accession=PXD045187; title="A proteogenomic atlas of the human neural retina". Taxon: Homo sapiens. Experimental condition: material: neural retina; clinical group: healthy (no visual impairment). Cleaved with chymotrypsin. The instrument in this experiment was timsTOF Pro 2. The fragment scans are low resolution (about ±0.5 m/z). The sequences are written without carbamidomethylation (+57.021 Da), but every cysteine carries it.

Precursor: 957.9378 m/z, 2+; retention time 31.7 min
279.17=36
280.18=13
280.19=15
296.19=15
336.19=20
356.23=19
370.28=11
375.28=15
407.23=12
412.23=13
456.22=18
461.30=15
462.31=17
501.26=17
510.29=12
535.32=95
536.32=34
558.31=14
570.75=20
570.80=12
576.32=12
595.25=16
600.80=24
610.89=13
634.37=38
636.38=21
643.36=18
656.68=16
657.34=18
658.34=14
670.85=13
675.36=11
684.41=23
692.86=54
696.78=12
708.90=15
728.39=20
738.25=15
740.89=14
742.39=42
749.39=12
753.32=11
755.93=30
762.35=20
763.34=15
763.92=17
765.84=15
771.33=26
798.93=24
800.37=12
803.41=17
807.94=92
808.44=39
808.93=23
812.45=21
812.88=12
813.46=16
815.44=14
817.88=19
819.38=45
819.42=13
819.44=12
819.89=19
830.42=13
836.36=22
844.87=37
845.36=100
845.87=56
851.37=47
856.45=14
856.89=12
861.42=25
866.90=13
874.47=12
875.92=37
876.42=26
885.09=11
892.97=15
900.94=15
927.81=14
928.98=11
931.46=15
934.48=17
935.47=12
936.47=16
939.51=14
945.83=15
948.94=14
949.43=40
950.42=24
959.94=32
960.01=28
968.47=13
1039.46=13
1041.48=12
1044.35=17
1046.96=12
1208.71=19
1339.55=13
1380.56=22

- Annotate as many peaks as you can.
  279.17,y2 +LM(ox)
407.23,y4 +GA
535.32,y5 +K
634.37,y6 +V
819.38,y8 +NA
1339.55,y12
771.33,y14^2 +SD
844.87,y15^2 +F
461.30,b4
576.32,b5 +D
851.37,b7 +CD
1380.56,b12
356.23,b3-H2O
558.31,b5-H2O
949.43,prec-H2O^2
536.32,y5+i

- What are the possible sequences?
  IIFSDCDMNNAVKGALM(ox)
Probability: 99%

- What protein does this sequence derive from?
  4-trimethylaminobutyraldehyde dehydrogenase (ALDH9A1, P49189), residues 262 to 278.

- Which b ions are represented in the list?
  b4, b5, b7 and b12.